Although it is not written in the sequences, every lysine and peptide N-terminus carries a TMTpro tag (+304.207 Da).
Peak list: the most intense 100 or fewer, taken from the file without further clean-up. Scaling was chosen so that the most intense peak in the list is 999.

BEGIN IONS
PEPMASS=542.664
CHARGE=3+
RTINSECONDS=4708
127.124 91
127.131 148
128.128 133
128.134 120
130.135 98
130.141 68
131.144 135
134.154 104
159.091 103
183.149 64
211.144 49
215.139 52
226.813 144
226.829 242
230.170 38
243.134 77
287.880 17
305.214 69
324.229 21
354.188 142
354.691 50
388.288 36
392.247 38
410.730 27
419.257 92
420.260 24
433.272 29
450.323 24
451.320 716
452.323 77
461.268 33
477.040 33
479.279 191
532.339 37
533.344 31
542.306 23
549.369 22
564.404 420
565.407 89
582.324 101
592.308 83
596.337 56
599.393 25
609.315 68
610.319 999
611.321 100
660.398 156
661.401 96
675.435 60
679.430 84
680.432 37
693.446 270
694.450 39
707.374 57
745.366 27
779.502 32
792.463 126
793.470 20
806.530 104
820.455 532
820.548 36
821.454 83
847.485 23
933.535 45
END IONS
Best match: SSMPIIELK (high)
Intensity explained: 76%
Bond coverage: 8 of 8
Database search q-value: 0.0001
Ion assignments: 610.32 [b3], 451.32 [y1], 820.46 [b5], 564.40 [y2], 693.45 [y3], 479.28 [b2], 127.13 [tag reporter], 131.14 [tag reporter], 128.13 [tag reporter], 792.46 [a5], 128.13 [tag reporter], 806.53 [y4], 134.15 [tag reporter], 582.32 [a3], 611.32 [b3 isotope], 130.14 [tag reporter], 127.12 [tag reporter], 565.41 [y2 isotope], 592.31 [b3-H2O], 821.45 [b5 isotope], 243.13 [internal IE], 452.32 [y1 isotope], 305.21 [tag ion], 130.14 [tag reporter], 183.15 [internal PI-CO], 675.44 [y3-H2O], 707.37 [b4], 215.14 [internal IE-CO], 211.14 [internal PI], 933.54 [b6], 694.45 [y3 isotope], 392.25 [b1], 461.27 [b2-H2O], 324.23 [internal PII], 793.47 [a5 isotope]

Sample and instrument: Digestion enzyme: trypsin. The mass spectrometer used for acquisition was Orbitrap Fusion Lumos.